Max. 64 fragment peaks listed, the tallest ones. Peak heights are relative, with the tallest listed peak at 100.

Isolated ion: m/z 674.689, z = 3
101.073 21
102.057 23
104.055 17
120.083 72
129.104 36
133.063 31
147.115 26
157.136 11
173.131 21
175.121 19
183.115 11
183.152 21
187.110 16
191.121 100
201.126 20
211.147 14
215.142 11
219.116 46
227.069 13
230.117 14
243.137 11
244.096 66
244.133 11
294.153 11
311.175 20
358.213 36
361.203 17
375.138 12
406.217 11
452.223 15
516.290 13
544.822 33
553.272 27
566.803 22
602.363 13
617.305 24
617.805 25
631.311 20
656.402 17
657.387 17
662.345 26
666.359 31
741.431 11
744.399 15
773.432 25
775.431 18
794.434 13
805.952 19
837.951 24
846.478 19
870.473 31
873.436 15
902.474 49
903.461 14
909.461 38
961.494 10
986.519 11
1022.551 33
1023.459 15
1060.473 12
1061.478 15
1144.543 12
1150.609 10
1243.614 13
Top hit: AFEEGLRPEDVILTSAM(ox)K
Confidence in the match: near certain, 99%
Chemical formula: C88H144N22O30S; Calculated mass: 2021.0139 Da; Matched intensity: 42%; Cleavages seen: 10 of 17; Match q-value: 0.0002; Precursor neutral mass: 2021.045 Da; Order taken from the database: A1-F2, G5-D10, S15-A16
Fragment matches:
y(1)	147.115
y(2)	294.153
y(4)	452.223
y(5)	553.272
y(6)	666.359
y(14)^2	773.432
y(15)^2	837.951
y(16)^2	902.474
b(2)	219.116
b(10)	1144.543
b(11)	1243.614
y(1)-18	129.104
y(6)-64	602.363
y(14)-64^2	741.431
y(15)-64^2	805.952
y(16)-64^2	870.473
a(2)	191.121
immonium E	102.057
immonium M	104.055
immonium F	120.083

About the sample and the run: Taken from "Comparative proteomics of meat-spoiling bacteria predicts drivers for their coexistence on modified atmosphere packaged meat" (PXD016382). Sample details: material: bacterial cells; medium: meat simulation medium; time: exponential growth phase. Enzyme used for proteolysis: trypsin. Setup: Q Exactive HF-X, HCD.